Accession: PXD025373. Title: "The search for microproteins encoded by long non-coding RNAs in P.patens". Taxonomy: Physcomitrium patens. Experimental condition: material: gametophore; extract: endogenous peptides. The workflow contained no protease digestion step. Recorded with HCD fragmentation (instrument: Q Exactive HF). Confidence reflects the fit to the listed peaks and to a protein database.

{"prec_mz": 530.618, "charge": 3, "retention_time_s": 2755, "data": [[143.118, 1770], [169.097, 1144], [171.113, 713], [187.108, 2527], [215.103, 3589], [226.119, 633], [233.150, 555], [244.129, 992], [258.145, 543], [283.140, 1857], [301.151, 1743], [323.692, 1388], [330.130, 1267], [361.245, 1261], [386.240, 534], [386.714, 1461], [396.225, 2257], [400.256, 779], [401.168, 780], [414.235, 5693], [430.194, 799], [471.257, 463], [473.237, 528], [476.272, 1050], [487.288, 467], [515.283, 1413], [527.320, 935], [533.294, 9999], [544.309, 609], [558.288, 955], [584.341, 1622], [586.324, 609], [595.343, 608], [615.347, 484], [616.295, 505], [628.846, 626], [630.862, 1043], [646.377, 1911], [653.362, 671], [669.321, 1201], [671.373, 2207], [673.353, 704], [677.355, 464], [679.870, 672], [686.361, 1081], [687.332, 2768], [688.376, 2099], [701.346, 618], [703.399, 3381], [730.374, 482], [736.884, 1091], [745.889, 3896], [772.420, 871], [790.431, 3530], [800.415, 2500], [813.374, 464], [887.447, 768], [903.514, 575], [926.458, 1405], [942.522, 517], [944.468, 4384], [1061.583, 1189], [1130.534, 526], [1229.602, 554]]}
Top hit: VDDAKSALSGLGDKLT
Est. probability: 99%
Mods: none; Formula: C67H116N18O26; Calculated mass: 1588.8308 Da; Cleavages seen: 14 of 15; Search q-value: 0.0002; Protein: Uncharacterized protein (LOC112272658, A0A2K1IX92); Taxon: Physcomitrium patens; Precursor neutral mass: 1588.832 Da
Fragment annotation: 143.12 -> int GL-CO, 171.11 -> int GL, 187.11 -> a2, 215.10 -> b2, 233.15 -> y2, 244.13 -> int DK, 258.15 -> y5-H2O^2, 301.15 -> int GDK, 323.69 -> y6^2, 330.13 -> b3, 361.25 -> y3, 386.71 -> y8-H2O^2, 400.26 -> int KSAL, 401.17 -> b4, 414.24 -> int LGDK, 430.19 -> int DDAK, 476.27 -> y4, 515.28 -> y5-H2O, 533.29 -> y5, 595.34 -> y12^2, 616.30 -> b6, 630.86 -> y13^2, 646.38 -> y6, 669.32 -> b7-H2O, 687.33 -> b7, 688.38 -> y14^2, 703.40 -> y7, 736.88 -> y15-H2O^2, 745.89 -> y15^2, 772.42 -> y8-H2O, 790.43 -> y8, 800.42 -> b8, 887.45 -> b9, 903.51 -> y9, 926.46 -> b10-H2O, 944.47 -> b10, 1061.58 -> y11, 1229.60 -> b13